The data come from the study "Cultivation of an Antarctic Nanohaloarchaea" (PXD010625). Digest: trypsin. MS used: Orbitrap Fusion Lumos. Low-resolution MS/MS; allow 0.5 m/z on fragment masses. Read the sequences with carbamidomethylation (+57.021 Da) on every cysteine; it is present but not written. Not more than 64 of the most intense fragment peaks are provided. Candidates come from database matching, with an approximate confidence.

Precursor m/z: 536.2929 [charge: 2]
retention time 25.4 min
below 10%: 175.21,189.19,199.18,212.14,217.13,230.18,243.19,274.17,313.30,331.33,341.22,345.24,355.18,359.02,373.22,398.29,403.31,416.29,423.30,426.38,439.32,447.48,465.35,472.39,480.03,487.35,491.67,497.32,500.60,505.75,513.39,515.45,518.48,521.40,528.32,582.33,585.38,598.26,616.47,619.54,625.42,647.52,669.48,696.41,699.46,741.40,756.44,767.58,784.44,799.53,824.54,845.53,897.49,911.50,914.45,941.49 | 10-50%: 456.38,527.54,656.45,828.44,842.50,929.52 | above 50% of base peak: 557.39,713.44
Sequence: AASEGVTPLAR
Probability: 99%
Modified residues: none | Error: -0.7 ppm | Bond coverage: 7 of 10 | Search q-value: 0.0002 | Residues the ladder does not order: P8-A10
Identified fragments:
  175.21 y1
  212.14 b3-H2O
  230.18 b3
  398.29 b5-H2O
  416.29 b5
  439.32 y4-NH3
  456.38 y4
  497.32 b6-H2O
  527.54 prec-H2O^2
  557.39 y5
  598.26 b7-H2O
  616.47 b7
  656.45 y6
  713.44 y7
  824.54 y8-H2O
  842.50 y8
  897.49 b10
  911.50 y9-H2O
  929.52 y9